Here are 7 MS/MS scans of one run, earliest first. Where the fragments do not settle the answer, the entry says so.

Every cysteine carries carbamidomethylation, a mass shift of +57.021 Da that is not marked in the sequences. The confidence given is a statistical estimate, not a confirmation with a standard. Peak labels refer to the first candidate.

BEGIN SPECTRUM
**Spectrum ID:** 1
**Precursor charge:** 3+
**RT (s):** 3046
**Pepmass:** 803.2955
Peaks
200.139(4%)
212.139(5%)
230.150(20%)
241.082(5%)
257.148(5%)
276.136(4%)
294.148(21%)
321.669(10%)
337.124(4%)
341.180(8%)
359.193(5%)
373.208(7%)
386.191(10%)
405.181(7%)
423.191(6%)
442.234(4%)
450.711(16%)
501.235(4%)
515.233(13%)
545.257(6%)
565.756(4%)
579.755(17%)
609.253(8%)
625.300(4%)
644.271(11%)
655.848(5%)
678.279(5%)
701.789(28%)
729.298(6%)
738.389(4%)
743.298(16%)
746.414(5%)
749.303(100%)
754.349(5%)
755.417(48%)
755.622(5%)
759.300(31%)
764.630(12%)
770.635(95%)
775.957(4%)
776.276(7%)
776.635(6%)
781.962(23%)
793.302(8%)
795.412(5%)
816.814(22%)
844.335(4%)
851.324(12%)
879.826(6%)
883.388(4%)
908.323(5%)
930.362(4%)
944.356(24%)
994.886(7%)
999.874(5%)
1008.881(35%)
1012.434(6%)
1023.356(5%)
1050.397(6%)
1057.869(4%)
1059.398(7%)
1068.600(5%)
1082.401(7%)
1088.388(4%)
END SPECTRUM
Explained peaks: y(2) +M(+15.99)K (294.15) | y(3) +E (423.19) | y(5) +GE (609.25) | b(4)++ (257.15) | b(5)++ +E (321.67) | b(6)++ +E (386.19) | b(7)++ +E (450.71) | b(8)++ +E (515.23) | b(9)++ +E (579.76) | b(10)++ +E (644.27) | b(11)++ +D (701.79) | b(12)++ +D (759.30) | b(13)++ +D (816.81) | b(17)++ (1057.87) | y(2)-CH4SO (230.15) | y(2)-H2O (276.14) | y(3)-CH4SO (359.19) | y(3)-H2O (405.18) | y(5)-CH4SO (545.26) | y(6)-H3PO4 (678.28) | y(7)-H3PO4 (793.30) | y(8)-H3PO4 (908.32) | y(9)-H3PO4 (1023.36) | b(5)-NH3 (625.30) | b(6)-NH3 (754.35) | b(7)-NH3 (883.39) | b(8)-NH3 (1012.43) | b(14)-H3PO4++ (851.32) | b(16)-H3PO4++ (944.36) | b(17)-H3PO4++ (1008.88) | b(18)-H3PO4++ (1082.40) | prec-H3PO4+++ (770.64) | prec-CH4SO+++ (781.96)
Proposed peptide: RRAEEEEEEEDDDS(+79.97)GEEM(+15.99)K - 0.99
Error: +0.2 ppm
Intensity explained: 60%

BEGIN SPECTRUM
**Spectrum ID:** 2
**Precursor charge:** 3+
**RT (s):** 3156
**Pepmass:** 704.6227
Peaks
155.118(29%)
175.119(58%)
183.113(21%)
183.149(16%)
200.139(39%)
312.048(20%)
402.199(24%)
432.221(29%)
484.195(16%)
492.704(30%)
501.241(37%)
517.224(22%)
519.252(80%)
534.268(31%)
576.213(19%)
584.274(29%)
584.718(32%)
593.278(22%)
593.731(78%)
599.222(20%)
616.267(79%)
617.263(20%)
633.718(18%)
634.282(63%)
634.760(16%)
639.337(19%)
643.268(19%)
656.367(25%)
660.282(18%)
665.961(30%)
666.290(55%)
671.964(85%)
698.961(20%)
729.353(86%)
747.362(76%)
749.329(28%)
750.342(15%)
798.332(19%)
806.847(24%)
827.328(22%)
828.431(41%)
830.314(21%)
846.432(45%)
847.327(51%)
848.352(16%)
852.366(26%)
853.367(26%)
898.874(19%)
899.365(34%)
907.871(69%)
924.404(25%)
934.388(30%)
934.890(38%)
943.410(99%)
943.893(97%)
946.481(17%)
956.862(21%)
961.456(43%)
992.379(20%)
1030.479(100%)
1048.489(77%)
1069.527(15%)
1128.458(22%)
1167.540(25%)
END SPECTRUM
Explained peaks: y(1) +R (175.12) | y(3) +QE (432.22) | y(4) +S (519.25) | y(5) +D (634.28) | y(6) +I (747.36) | y(7) +V (846.43) | y(8) +D (961.46) | y(9) +S(+79.97) (1128.46) | y(16)++ (956.86) | y(17)++ +A (992.38) | b(2) +KA (200.14) | b(4) +SD (402.20) | b(5) +D (517.22) | b(9)++ (492.70) | b(11)++ +S(+79.97)D (633.72) | y(4)-H2O (501.24) | y(5)-H2O (616.27) | y(6)-H2O (729.35) | y(9)-H3PO4 (1030.48) | y(10)-H3PO4 (1167.54) | y(10)-H3PO4++ (584.27) | y(13)-H3PO4++ (749.33) | y(14)-H3PO4++ (806.85) | y(16)-H3PO4++ (907.87) | b(2)-NH3 (183.11) | b(8)-NH3 (830.31) | b(9)-NH3++ (484.20) | prec-H3PO4+++ (671.96)
Proposed peptide: KASDDSNEHS(+79.97)DVIDSQER - 0.80; KASDDSNEHSDVIDS(+79.97)QER - 0.15
These differ only in where the modification sits.
Taxon: Macaca mulatta

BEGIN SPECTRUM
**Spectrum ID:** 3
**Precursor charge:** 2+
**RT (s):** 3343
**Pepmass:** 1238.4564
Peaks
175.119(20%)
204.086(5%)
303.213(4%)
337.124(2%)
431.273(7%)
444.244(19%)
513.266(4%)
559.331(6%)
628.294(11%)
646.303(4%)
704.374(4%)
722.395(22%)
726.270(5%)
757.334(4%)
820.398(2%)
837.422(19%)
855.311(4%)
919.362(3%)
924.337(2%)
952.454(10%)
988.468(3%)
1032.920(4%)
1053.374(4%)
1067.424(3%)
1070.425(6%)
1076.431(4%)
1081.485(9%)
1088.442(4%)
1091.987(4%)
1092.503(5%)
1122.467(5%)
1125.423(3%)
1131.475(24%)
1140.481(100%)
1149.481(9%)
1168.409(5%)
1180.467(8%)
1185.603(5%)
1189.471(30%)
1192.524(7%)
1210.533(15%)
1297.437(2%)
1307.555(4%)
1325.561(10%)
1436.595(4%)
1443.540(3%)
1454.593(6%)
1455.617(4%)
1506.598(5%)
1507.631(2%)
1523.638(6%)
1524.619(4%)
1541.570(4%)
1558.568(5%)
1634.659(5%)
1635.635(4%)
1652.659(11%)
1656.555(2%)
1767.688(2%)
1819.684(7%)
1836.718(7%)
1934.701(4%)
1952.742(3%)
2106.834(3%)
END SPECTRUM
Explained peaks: y(1) +R (175.12) | y(2) +K (303.21) | y(3) +Q (431.27) | y(4) +Q (559.33) | y(5) +Y (722.40) | y(6) +D (837.42) | y(7) +D (952.45) | y(8) +E (1081.49) | y(9) +E (1210.53) | y(10) +D (1325.56) | y(11) +E (1454.59) | b(4) (444.24) | b(6) +S(+79.97)D (726.27) | b(7) +E (855.31) | y(6)-NH3 (820.40) | y(9)-H2O (1192.52) | y(10)-H2O (1307.56) | y(11)-H2O (1436.60) | y(13)-H3PO4 (1652.66) | y(14)-H3PO4 (1767.69) | y(15)-H3PO4 (1934.70) | y(18)-H3PO4++ (1125.42) | b(5)-H3PO4 (513.27) | b(6)-H3PO4 (628.29) | b(7)-H3PO4 (757.33) | b(8)-H3PO4 (924.34) | b(9)-H3PO4 (1053.37) | b(10)-H3PO4 (1168.41) | b(11)-H3PO4 (1297.44) | b(14)-H3PO4 (1656.56) | prec-H3PO4++ (1189.47)
Proposed peptide: KSLDS(+79.97)DES(+79.97)EDEEDDYQQKR - 0.99
Error: -0.7 ppm
Intensity explained: 49%
Taxon: Macaca mulatta

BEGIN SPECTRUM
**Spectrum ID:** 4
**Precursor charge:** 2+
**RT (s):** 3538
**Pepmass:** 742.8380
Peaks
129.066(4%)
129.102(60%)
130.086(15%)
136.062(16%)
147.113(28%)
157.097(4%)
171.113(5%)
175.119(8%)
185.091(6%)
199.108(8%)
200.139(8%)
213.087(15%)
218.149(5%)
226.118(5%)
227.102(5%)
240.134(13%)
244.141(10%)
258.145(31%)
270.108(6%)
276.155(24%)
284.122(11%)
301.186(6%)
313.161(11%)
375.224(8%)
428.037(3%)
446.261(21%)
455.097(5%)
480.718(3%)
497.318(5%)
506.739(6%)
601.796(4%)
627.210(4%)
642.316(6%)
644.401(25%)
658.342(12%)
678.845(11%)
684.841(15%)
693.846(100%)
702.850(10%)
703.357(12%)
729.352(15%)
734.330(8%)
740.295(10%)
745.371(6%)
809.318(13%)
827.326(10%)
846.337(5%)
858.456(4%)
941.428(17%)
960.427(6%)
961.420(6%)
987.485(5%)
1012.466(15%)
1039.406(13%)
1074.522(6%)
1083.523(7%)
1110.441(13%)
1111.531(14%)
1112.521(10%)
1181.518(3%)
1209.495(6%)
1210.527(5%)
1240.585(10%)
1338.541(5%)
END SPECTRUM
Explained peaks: y(1) +K (147.11) | y(2) +E (276.16) | y(3) +V (375.22) | y(4) +A (446.26) | y(6) +PD (658.34) | y(7) +S (745.37) | y(8) +L (858.46) | y(9) +E (987.49) | y(10) +S (1074.52) | b(2) +RS (244.14) | b(5) +S(+79.97)SE (627.21) | b(6) +L (740.30) | b(7) +S (827.33) | b(9) +PD (1039.41) | b(10) +A (1110.44) | b(11) +V (1209.50) | b(12) +E (1338.54) | y(1)-H2O (129.10) | y(1)-NH3 (130.09) | y(2)-H2O (258.15) | b(3)-H3PO4 (313.16) | b(6)-H3PO4 (642.32) | b(7)-H3PO4 (729.35) | b(7)-H2O (809.32) | b(9)-H3PO4 (941.43) | b(10)-H3PO4 (1012.47) | b(10)-H3PO4++ (506.74) | b(11)-H3PO4 (1111.53) | b(12)-H3PO4 (1240.59) | a(11) (1181.52) | prec-H3PO4++ (693.85) | prec-NH3++ (734.33) | int(SP-CO) (157.10) | int(AV) (171.11) | int(SP) (185.09) | int(PD) (213.09) | int(PDA) (284.12)
Proposed peptide: RSS(+79.97)SELSPDAVEK - 0.85; RS(+79.97)SSELSPDAVEK - 0.10
These differ only in where the modification sits.
Error: +4.0 ppm
Intensity explained: 72%

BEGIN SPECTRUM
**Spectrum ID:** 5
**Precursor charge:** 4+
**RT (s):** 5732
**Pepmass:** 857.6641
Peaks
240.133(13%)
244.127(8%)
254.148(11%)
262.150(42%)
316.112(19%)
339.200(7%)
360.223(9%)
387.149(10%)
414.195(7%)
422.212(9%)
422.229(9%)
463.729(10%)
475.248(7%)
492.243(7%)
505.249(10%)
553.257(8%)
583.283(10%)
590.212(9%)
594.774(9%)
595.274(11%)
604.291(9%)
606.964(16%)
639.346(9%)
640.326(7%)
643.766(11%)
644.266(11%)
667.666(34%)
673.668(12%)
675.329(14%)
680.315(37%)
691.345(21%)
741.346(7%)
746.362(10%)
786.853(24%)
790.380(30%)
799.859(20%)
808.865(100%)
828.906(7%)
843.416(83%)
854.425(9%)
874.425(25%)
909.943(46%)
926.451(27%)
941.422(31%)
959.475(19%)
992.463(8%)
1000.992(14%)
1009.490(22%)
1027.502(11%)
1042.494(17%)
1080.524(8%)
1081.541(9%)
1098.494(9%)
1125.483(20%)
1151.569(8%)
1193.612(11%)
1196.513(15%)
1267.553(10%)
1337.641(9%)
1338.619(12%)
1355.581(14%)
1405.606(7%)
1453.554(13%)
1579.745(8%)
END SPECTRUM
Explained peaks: y(4) (360.22) | y(5) +D (475.25) | y(6) +E (604.29) | y(7) +A (675.33) | y(8) +A (746.36) | y(9) +P (843.42) | y(9)++ (422.21) | y(11) +TT(+79.97) (1125.48) | y(12) +A (1196.51) | y(13) +A (1267.55) | b(3) +AED (316.11) | b(4) +A (387.15) | b(9) (941.42) | b(15) (1579.75) | b(15)++ (790.38) | b(17)++ +PA (874.43) | b(17)+++ (583.28) | b(18)++ +A (909.94) | b(18)+++ (606.96) | b(19)++ +V (959.48) | b(20)+++ +T (673.67) | y(10)-H3PO4 (926.45) | y(10)-H3PO4++ (463.73) | y(11)-H3PO4 (1027.50) | b(20)-H2O++ (1000.99) | int(APA) (240.13) | int(TAA) (244.13) | int(VPAA) (339.20) | int(QADV) (414.20) | int(PKQADV) (639.35)
Proposed peptide: AEDAPAKEEPKQADVPAAVTAAAATT(+79.97)PAAEDAAAK - 0.98
Error: +2.4 ppm
Intensity explained: 49%

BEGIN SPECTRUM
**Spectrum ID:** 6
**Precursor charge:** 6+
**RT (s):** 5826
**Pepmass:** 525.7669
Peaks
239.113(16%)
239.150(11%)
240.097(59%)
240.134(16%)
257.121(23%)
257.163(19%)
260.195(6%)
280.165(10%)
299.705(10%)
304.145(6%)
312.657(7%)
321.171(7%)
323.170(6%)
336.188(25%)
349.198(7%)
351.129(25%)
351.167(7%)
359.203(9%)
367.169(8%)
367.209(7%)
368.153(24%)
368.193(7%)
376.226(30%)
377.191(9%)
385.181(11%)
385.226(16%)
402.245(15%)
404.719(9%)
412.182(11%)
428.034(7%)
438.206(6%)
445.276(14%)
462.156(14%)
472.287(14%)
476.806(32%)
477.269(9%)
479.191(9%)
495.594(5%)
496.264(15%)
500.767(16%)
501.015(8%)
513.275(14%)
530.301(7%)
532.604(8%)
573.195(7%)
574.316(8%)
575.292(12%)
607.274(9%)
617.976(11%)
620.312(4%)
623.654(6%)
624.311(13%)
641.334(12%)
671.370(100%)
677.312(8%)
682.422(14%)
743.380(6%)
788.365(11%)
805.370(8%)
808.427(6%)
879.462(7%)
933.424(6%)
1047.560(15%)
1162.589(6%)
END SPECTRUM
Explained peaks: y(2) +LK (260.20) | y(4) +GQ (445.28) | y(5) +E (574.32) | y(6) +P (671.37) | y(6)++ (336.19) | y(7) +H (808.43) | y(7)++ (404.72) | y(8) +A (879.46) | y(10) +PA (1047.56) | y(11) +D (1162.59) | y(14)+++ +GHK (495.59) | y(17)+++ +QQQ (623.65) | b(2) +KQ (257.16) | b(4) +QQ (513.28) | b(5) +Q (641.33) | b(5)++ (321.17) | b(2)-H2O (239.15) | b(2)-NH3 (240.13) | b(3)-H2O (367.21) | b(3)-NH3 (368.19) | b(5)-NH3 (624.31) | b(5)-NH3++ (312.66) | int(PAAH) (377.19) | int(QQQ) (385.18) | int(PEGQ) (412.18) | int(GHKD) (438.21)
Proposed peptide: KQQQQQQQQQQQQGHKDPAAHPEGQLK - 0.99
Error: +2.1 ppm
Intensity explained: 41%
Taxon: Macaca mulatta

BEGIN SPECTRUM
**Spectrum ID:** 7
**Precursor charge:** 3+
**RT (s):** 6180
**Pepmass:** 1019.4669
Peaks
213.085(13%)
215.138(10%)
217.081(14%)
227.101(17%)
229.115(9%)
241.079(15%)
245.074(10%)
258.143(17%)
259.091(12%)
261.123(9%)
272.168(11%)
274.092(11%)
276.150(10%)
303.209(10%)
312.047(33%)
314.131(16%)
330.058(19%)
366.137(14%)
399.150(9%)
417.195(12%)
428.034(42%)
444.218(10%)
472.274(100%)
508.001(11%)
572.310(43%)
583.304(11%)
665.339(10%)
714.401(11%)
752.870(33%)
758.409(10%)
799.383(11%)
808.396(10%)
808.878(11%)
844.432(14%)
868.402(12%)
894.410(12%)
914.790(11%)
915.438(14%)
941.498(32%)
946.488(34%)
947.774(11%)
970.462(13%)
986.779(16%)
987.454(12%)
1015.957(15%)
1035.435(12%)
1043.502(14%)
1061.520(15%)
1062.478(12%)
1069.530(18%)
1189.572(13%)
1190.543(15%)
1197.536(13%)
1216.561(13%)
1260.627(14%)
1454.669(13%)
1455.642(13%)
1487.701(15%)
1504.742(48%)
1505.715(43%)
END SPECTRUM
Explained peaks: y(2) +RK (303.21) | y(5) +GPD (572.31) | y(7) +SV (758.41) | y(9) +TS (946.49) | y(10) +D (1061.52) | y(11) +Q (1189.57) | y(12) +A (1260.63) | y(14) +PF (1504.74) | y(14)++ (752.87) | b(2) +SE (217.08) | b(3) +P (314.13) | b(7) (799.38) | b(26)++ (1455.64) | y(10)-H2O (1043.50) | y(14)-NH3 (1487.70) | y(15)-NH3++ (808.40) | b(8)-H3PO4 (868.40) | b(11)-H3PO4 (1197.54) | b(13)-H3PO4 (1454.67) | prec-H3PO4+++ (986.78) | int(QPFA) (444.22) | int(PVKEE) (583.30)
Proposed peptide: SEPVKEES(+79.97)SELEQPFAQDTSSVGPDRK - 0.55; SEPVKEESS(+79.97)ELEQPFAQDTSSVGPDRK - 0.40
These differ only in where the modification sits.

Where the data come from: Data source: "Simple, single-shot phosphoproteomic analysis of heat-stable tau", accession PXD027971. Species listed for the study: Macaca mulatta and Rattus norvegicus. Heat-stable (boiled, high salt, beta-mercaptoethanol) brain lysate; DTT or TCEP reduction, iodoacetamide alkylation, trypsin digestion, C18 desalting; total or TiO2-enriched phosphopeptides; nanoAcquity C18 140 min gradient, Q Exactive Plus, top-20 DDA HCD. Experimental condition: material: dorsolateral prefrontal cortex; time: 28.6 years of age; age group: aged; extract: heat-stable fraction, TiO2 phosphopeptide enrichment. The peptides come from proteins digested with trypsin.